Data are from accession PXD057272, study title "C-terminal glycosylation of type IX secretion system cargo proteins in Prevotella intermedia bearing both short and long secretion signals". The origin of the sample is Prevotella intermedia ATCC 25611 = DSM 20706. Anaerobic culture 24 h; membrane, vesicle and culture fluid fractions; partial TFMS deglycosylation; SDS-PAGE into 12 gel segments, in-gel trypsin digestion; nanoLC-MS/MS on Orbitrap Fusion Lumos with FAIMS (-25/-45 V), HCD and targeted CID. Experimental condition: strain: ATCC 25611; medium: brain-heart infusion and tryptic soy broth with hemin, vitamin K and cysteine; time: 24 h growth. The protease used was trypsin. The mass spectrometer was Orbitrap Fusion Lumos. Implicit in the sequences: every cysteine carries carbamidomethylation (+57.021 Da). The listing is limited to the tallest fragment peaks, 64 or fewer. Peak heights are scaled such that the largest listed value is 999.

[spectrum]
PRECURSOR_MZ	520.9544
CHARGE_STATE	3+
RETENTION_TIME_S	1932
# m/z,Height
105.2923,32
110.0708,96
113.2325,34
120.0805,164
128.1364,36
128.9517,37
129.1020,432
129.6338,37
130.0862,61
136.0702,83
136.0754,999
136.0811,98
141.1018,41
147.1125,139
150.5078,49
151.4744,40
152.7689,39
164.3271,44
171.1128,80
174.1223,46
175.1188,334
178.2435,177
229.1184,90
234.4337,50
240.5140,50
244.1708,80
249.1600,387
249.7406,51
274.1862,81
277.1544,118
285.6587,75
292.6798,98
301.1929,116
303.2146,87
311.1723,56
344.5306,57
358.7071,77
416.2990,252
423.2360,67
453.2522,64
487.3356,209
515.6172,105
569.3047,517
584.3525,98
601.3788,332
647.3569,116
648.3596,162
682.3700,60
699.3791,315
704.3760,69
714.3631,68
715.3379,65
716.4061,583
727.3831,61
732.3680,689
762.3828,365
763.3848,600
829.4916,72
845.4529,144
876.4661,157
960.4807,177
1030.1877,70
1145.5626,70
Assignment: (+42.01)-QRIEYIDNALKR
Confidence in the match: 85%
Lower-ranked matches: none
PTMs: acetylation on the N-terminus
Elemental formula: C68H113N21O21
Monoisotopic mass: 1559.8420 Da
Precursor error: -0.4 ppm
Matched intensity: 60%
Cleavages seen: 8 of 11
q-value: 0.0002
Neutral mass: 1559.841 Da
Marked peaks:
136.08 immonium Y
732.37 b5
716.41 y6
569.30 b4
249.16 int(YI-CO)
175.12 y1
601.38 y5
699.38 y6-NH3
416.30 y3
487.34 y4
960.48 b7
845.45 b6
277.15 int(YI)
301.19 y5++
584.35 y5-NH3
292.68 y5-NH3++
229.12 int(ID)
303.21 y2
244.17 y4++
358.71 y6++
829.49 y7
1145.56 b9
704.38 a5
714.36 b5-H2O
715.34 b5-NH3